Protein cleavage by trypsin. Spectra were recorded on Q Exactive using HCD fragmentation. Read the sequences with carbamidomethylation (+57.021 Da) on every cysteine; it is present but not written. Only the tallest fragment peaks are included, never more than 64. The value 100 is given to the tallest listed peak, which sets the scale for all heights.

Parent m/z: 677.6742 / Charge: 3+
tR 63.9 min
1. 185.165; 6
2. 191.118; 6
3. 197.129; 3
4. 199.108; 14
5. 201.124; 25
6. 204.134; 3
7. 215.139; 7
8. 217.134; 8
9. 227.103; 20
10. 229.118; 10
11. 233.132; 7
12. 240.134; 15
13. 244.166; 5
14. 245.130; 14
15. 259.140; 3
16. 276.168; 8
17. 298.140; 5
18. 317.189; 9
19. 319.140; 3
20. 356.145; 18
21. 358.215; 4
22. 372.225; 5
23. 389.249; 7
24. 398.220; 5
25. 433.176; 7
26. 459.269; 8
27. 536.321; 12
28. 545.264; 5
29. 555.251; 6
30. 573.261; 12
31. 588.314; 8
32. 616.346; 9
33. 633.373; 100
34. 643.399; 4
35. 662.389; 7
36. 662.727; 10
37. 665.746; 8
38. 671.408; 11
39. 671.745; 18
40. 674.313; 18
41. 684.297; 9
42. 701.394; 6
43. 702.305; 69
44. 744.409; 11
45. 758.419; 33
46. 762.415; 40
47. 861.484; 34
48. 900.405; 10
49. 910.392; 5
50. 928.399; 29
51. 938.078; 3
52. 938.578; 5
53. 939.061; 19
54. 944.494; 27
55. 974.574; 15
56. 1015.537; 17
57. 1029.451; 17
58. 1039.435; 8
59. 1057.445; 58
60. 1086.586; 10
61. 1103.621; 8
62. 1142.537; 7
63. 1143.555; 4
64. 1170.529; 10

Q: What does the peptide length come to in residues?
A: 17 residues.

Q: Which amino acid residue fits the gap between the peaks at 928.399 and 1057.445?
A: Observed 129.046, residue mass 129.043, matched to glutamate (E).

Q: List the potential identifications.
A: ERESAEPEELVEPFLTR
Assignment confidence: 99%

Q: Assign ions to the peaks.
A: 197.129 = internal LT-18, 199.108 = internal EP-28, 201.124 = internal VE-28, 215.139 = internal LT, 217.134 = internal PF-28, 227.103 = internal EP, 229.118 = internal VE, 245.130 = internal PF, 259.140 = y2-17, 276.168 = y2, 298.140 = internal AEP, 317.189 = y5^2, 356.145 = internal EPE, 358.215 = internal PFL, 372.225 = y3-17, 389.249 = y3, 536.321 = y4, 555.251 = b5-18, 573.261 = b5, 616.346 = y5-17, 633.373 = y5, 674.313 = a6, 684.297 = b6-18, 702.305 = b6, 744.409 = y6-18, 762.415 = y6, 861.484 = y7, 900.405 = a8, 910.392 = b8-18, 928.399 = b8, 974.574 = y8, 1029.451 = a9, 1039.435 = b9-18, 1057.445 = b9, 1086.586 = y9-17, 1103.621 = y9, 1142.537 = a10, 1170.529 = b10

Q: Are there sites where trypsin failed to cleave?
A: It contains 1, located after R2.

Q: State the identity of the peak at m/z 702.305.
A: mz=702.305; ion=b6; description=the first 6 residues (ERESAE), charge 1+